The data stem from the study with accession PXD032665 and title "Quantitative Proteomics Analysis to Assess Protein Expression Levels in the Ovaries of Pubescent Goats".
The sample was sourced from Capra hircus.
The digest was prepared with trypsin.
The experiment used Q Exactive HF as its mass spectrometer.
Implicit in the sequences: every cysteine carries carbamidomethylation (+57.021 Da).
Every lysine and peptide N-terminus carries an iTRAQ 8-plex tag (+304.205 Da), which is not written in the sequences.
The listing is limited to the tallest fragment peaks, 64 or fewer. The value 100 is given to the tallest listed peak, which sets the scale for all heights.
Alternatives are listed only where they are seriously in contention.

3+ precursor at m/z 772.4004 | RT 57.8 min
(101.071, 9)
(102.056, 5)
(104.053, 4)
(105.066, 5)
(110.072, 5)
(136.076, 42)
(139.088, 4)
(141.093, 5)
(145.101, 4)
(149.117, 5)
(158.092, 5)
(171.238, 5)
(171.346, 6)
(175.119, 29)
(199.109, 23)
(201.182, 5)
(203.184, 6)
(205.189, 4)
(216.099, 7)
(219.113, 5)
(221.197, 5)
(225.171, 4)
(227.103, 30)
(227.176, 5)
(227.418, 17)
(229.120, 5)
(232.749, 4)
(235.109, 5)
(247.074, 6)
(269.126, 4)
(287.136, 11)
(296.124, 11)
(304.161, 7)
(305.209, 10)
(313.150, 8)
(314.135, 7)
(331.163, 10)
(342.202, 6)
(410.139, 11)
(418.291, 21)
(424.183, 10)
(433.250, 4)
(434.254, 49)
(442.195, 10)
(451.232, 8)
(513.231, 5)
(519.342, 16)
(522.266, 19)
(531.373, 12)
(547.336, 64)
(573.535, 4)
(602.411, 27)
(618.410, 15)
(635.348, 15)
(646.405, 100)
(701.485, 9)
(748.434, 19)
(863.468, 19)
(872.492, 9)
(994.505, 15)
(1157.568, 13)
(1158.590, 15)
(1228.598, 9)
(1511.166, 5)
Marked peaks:
- b3, 646.405
- b2, 547.336
- b1, 434.254
- immonium Y, 136.076
- int. PE, 227.103
- y1, 175.119
- int. PE-CO, 199.109
- y4, 522.266
- y6, 748.434
- y7, 863.468
- a2, 519.342
- y5, 635.348
- y8, 994.505
- a3, 618.410
- y9, 1157.568
- y2-NH3, 287.136
- int. PES-H2O, 296.124
- int. YMD, 410.139
- int. PESQ, 442.195
- immonium Q, 101.071
- b5, 872.492
- y10, 1228.598
- y3, 451.232
- int. SQ, 216.099
- int. PES, 314.135
- y2, 304.161
- int. MD, 247.074
- int. DLL, 342.202
- int. AF, 219.113
- y1-NH3, 158.092
- immonium E, 102.056
- int. LL, 227.176
- int. DL, 229.120
- int. AY, 235.109
- int. PESQA, 513.231
- immonium M, 104.053
Putative peptide: ELVPESQAYMDLLAFER
ID confidence: very high
Alternatives: nothing close
Molecular formula: C97[13C]7H163N24[15N]O32S
Calculated monoisotopic mass: 2314.1822 Da
Precursor error: -1.2 ppm
Matched intensity: 74%
Bonds covered: 14 of 16
Order not fixed by the main ion series: P4-E5, S6-Q7